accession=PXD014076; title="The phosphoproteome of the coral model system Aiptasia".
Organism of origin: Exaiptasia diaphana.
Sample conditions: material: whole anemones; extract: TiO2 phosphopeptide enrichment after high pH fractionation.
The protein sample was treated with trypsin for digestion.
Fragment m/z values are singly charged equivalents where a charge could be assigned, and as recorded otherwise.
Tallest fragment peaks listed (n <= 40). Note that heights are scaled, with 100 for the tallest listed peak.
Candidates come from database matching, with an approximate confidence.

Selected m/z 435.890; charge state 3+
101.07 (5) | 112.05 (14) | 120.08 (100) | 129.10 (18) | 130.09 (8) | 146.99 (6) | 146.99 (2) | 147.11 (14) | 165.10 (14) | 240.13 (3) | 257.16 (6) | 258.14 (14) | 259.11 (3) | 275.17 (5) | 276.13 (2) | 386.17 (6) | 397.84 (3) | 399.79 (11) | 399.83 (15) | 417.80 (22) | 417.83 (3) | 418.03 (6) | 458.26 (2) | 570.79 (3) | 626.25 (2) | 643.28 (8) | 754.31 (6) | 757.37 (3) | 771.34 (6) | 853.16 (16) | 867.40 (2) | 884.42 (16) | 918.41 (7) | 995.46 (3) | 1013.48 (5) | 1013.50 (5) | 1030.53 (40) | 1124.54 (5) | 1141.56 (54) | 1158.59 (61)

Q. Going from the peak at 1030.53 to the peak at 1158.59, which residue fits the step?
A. Gap 128.06: glutamine (Q), residue mass 128.06.

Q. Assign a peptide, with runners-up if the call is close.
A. FQDRENQLQK - 0.99

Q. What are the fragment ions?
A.
imm F: 120.08
y9: 1158.59
y9-NH3: 1141.56
y8: 1030.53
y1-H2O: 129.10
y1: 147.11
y2-NH3: 258.14
y1-NH3: 130.09
b7: 918.41
y2-H2O: 257.16
y8-NH3: 1013.50
imm Q: 101.07
y2: 275.17
b8-H2O: 1013.48
y9-H2O++: 570.79
b2-NH3: 259.11
y7++: 458.26
b2: 276.13

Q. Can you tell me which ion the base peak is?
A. Peak m/z 120.08 -> imm F: the immonium ion of phenylalanine.

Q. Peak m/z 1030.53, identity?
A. The peak at m/z 1030.53 comes from y8, that is, the last 8 residues (DRENQLQK), charge 1+.

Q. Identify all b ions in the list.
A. b2 and b7.